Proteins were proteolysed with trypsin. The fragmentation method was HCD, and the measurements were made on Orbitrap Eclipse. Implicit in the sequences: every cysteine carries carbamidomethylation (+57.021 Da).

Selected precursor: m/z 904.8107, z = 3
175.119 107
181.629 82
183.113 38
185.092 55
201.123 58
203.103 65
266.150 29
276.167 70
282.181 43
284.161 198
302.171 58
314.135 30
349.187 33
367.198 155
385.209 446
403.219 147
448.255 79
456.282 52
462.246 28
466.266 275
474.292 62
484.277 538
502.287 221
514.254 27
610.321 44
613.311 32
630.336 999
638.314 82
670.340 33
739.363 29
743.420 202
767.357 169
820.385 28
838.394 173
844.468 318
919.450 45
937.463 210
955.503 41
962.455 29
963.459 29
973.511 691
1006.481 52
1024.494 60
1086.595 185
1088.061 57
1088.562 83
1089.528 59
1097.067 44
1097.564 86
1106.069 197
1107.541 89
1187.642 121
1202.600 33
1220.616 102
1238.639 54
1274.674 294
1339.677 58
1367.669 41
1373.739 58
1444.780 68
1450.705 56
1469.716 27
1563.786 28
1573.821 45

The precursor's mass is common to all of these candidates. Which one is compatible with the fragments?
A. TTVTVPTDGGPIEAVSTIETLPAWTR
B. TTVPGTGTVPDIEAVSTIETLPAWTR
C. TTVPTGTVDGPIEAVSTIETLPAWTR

TTVTVPTDGGPIEAVSTIETLPAWTR, candidate A.

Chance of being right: 99%
Peak assignments:
175.119,y1+ +R
276.167,y2+ +T
462.246,y3+ +W
630.336,y5+ +PA
743.420,y6+ +L
844.468,y7+ +T
973.511,y8+ +E
1086.595,y9+ +I
1187.642,y10+ +T
1274.674,y11+ +S
1373.739,y12+ +V
1444.780,y13+ +A
1573.821,y14+ +E
1106.069,y21++
203.103,b2+ +TT
302.171,b3+ +V
403.219,b4+ +T
502.287,b5+ +V
1339.677,b14+
613.311,y5-NH3+
955.503,y8-H2O+
1097.067,y21-H2O++
1097.564,y21-NH3++
185.092,b2-H2O+
284.161,b3-H2O+
385.209,b4-H2O+
484.277,b5-H2O+
474.292,a5+
183.113,int. TV-H2O
201.123,int. TV
282.181,int. LPA
314.135,int. PTD